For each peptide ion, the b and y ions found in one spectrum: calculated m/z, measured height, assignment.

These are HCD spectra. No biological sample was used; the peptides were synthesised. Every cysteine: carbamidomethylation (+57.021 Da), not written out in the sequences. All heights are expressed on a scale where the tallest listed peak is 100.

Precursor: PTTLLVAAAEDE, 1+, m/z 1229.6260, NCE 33
413.2395|100.0 <b4>; 526.3235|74.0 <b5>; 300.1554|45.0 <b3>; 625.3920|26.0 <b6>; 696.4291|17.0 <b7>; 199.1077|16.0 <b2>; 767.4662|7.0 <b8>; 263.0874|4.0 <y2>
463.1671|3.0 <y4>; 392.1300|2.0 <y3>; 838.5033|2.0 <b9>; 534.2042|1.0 <y5>; 605.2413|1.0 <y6>

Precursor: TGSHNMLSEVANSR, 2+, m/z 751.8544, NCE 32
1120.5415|100.0 <y10>; 762.3741|94.0 <y7>; 875.4581|81.0 <y8>; 1006.4986|73.0 <y9>; 629.3038|47.0 <y11²⁺>; 497.2103|42.0 <b5>; 383.1674|29.0 <b4>; 628.2508|28.0 <b6>
447.2310|24.0 <y4>; 546.2994|24.0 <y5>; 675.3420|21.0 <y6>; 175.1190|15.0 <y1>; 741.3348|15.0 <b7>; 672.8199|13.0 <y12²⁺>; 376.1939|10.0 <y3>; 479.2084|9.0 <b9²⁺>
701.3306|7.0 <y13²⁺>; 957.4095|7.0 <b9>; 262.1510|6.0 <y2>; 1056.4779|5.0 <b10>; 828.3669|4.0 <b8>; 1257.6005|4.0 <y11>; 159.0764|3.0 <b2>; 1127.5150|3.0 <b11>
664.7986|2.0 <b13²⁺>

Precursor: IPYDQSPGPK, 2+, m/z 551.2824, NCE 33
494.7404|100.0 <y9²⁺>; 891.4207|65.0 <y8>; 728.3574|51.0 <y7>; 398.2398|34.0 <y4>; 988.4734|24.0 <y9>; 613.3304|15.0 <y6>; 485.2718|9.0 <y5>; 211.1441|5.0 <b2>
244.1656|5.0 <y2>; 301.1870|3.0 <y3>; 147.1128|2.0 <y1>; 446.2140|1.0 <y8²⁺>

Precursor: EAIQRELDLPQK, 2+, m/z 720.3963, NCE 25
485.3082|100.0 <y4>; 955.4843|97.0 <b8>; 372.2242|54.0 <y3>; 1068.5684|49.0 <b9>; 655.8750|9.0 <y11²⁺>; 1293.6797|8.0 <b11>; 147.1128|7.0 <y1>; 840.4574|4.0 <b7>
275.1714|3.0 <y2>; 478.2458|3.0 <b8²⁺>; 600.3351|3.0 <y5>; 620.3564|3.0 <y10²⁺>; 727.3734|3.0 <b6>; 201.0870|2.0 <b2>; 534.7878|2.0 <b9²⁺>; 583.3142|2.0 <b10²⁺>
713.4192|2.0 <y6>; 598.3307|1.0 <b5>; 647.3435|1.0 <b11²⁺>; 842.4618|1.0 <y7>; 1126.6215|1.0 <y9>

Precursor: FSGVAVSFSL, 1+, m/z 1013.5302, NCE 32
462.2347|100.0 <b5>; 235.1077|66.0 <b2>; 391.1976|54.0 <b4>; 292.1292|53.0 <b3>; 219.1339|33.0 <y2>; 561.3031|21.0 <b6>; 366.2024|13.0 <y3>; 648.3351|9.0 <b7>
453.2344|6.0 <y4>

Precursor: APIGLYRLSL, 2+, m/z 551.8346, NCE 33
821.4880|100.0 <y7>; 934.5720|43.0 <y8>; 169.0972|27.0 <b2>; 516.3160|18.0 <y9²⁺>; 651.3824|17.0 <y5>; 764.4665|10.0 <y6>; 339.2027|4.0 <b4>; 1031.6248|4.0 <y9>
282.1812|3.0 <b3>; 488.3191|3.0 <y4>; 219.1339|2.0 <y2>; 132.1019|1.0 <y1>; 771.4512|1.0 <b7>

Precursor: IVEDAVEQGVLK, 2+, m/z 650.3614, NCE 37
213.1598|100.0 <b2>; 673.3879|72.0 <y6>; 416.2867|69.0 <y4>; 1087.5630|68.0 <y10>; 958.5204|48.0 <y9>; 260.1969|46.0 <y2>; 544.3453|43.0 <y5>; 772.4564|38.0 <y7>
843.4935|37.0 <y8>; 147.1128|27.0 <y1>; 359.2653|14.0 <y3>; 1186.6313|12.0 <y11>; 342.2024|8.0 <b3>; 457.2293|7.0 <b4>; 528.2664|3.0 <b5>; 627.3348|1.0 <b6>

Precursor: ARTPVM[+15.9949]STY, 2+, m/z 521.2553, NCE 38
525.3143|100.0 <b5>; 182.0812|67.0 <y1>; 672.3497|39.0 <b6>; 283.1288|16.0 <y2>; 329.1932|12.0 <b3>; 336.6785|12.0 <b6²⁺>; 759.3818|10.0 <b7>; 228.1455|8.0 <b2>
860.4294|7.0 <b8>; 213.6266|4.0 <b4²⁺>; 263.1608|4.0 <b5²⁺>; 370.1609|2.0 <y3>; 380.1945|2.0 <b7²⁺>

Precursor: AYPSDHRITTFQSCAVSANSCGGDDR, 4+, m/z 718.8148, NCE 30
868.3965|100.0 <b15²⁺>; 519.2158|98.0 <y5>; 766.2784|66.0 <y7>; 880.3214|65.0 <y8>; 1038.3905|63.0 <y10>; 679.2464|62.0 <y6>; 290.1459|45.0 <y2>; 832.8779|40.0 <b14²⁺>
917.9307|37.0 <b16²⁺>; 709.3466|33.0 <b12²⁺>; 752.8626|27.0 <b13²⁺>; 951.3585|25.0 <y9>; 235.1077|23.0 <b2>; 175.1190|20.0 <y1>; 462.1943|19.0 <y4>; 961.4467|16.0 <b17²⁺>
645.3173|14.0 <b11²⁺>; 473.2335|13.0 <b12³⁺>; 340.1268|11.0 <y6²⁺>; 1137.4590|10.0 <y11>; 1053.9867|9.0 <b19²⁺>; 383.6429|7.0 <y7²⁺>; 440.6643|6.0 <y8²⁺>; 996.9653|6.0 <b18²⁺>
1041.5112|4.0 <b9>; 405.1729|3.0 <y3>; 502.2442|3.0 <b13³⁺>; 827.3795|3.0 <b7>; 1289.6273|3.0 <b11>; 569.2331|2.0 <y11²⁺>

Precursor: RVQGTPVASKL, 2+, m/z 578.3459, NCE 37
809.4628|100.0 <b8>; 738.4257|82.0 <b7>; 896.4948|81.0 <b9>; 542.3045|61.0 <b5>; 260.1969|43.0 <y2>; 347.2289|17.0 <y3>; 320.1823|11.0 <b6²⁺>; 271.6559|10.0 <b5²⁺>
418.2660|9.0 <y4>; 384.2354|5.0 <b3>; 614.3872|5.0 <y6>; 369.7165|4.0 <b7²⁺>; 1024.5898|4.0 <b10>; 405.2350|3.0 <b8²⁺>; 639.3573|3.0 <b6>; 441.2568|2.0 <b4>
512.7985|2.0 <b10²⁺>